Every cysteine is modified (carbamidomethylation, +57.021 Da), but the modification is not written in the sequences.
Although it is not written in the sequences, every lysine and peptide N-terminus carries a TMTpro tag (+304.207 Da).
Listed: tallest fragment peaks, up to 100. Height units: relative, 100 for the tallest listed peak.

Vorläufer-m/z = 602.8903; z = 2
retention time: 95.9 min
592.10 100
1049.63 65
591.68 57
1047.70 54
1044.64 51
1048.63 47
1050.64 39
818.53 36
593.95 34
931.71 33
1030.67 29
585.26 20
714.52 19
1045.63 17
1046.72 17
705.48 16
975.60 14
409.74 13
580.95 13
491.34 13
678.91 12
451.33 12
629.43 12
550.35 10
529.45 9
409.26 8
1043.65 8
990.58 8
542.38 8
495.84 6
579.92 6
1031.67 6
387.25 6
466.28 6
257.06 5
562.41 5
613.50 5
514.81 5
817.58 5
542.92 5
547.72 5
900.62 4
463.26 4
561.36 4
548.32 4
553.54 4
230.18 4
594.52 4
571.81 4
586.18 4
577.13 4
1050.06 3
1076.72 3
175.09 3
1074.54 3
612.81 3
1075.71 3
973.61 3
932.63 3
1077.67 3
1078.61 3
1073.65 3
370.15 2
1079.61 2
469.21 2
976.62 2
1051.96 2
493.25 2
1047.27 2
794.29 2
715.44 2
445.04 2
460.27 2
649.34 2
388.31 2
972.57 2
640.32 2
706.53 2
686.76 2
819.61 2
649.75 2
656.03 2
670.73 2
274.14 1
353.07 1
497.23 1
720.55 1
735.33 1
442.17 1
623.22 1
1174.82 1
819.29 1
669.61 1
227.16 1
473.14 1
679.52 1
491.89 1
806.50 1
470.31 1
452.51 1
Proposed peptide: WTLLIVR
ID confidence: 0.99
Molecular formula: C52[13C]7H98N12[15N]2O12; Share of listed intensity explained: 22%; Protein: Transcriptional regulator, HxlR family (KY5_6596, A0A291QJG6); Protein's organism: Streptomyces formicae; Residues whose order the peaks leave open: none
Peak assignments: y1 175.09, y3 387.25, y5 613.50, y6 714.52, b1 491.34, b3 705.48, b4 818.53, b5 931.71, b6 1030.67, a1 463.26, precursor-H2O++ 593.95, y3 M+1 388.31, b3 M+1 706.53, y6 M+1 715.44, b5 M+1 932.63, b6 M+1 1031.67

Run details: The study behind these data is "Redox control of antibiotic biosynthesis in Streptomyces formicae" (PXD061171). The origin of the sample is Streptomyces formicae. Sample conditions: material: whole-cell biomass; medium: SFM agar; time: 5 days growth. Proteolytic enzyme: trypsin. Instrument: Orbitrap Eclipse (fragmentation by CID). The fragment scans are low resolution (about ±0.5 m/z).